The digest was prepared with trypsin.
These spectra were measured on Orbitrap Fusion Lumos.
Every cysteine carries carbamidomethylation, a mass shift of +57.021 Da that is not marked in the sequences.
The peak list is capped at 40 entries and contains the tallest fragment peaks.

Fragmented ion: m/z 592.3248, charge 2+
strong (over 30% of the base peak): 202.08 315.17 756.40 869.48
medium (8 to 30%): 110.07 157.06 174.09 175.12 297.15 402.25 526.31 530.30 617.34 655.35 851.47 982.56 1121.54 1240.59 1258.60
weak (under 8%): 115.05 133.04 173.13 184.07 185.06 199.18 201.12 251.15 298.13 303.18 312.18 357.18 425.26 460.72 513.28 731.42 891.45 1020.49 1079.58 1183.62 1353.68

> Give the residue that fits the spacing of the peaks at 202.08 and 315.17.
Peak-to-peak difference 113.09; matches leucine or isoleucine (L/I), residue mass 113.08.

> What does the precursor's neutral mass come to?
Taking the proton mass 1.00728 off the m/z and then multiplying by 2 gives 1182.635 Da.

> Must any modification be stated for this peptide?
No modifications to list.

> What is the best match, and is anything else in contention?
NSILTETLHR
Reliability: 99%
Runners-up: none in contention

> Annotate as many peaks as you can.
869.48 = y7 | 756.40 = y6 | 202.08 = b2 | 315.17 = b3 | 982.56 = y8 | 655.35 = y5 | 297.15 = b3-H2O | 175.12 = y1 | 526.31 = y4 | 174.09 = a2 | 110.07 = imm(H) | 851.47 = y7-H2O | 184.07 = b2-H2O | 173.13 = internal-SI-CO | 185.06 = b2-NH3 | 312.18 = y2 | 251.15 = internal-LH | 201.12 = internal-SI | 425.26 = y3

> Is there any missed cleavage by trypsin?
No missed sites.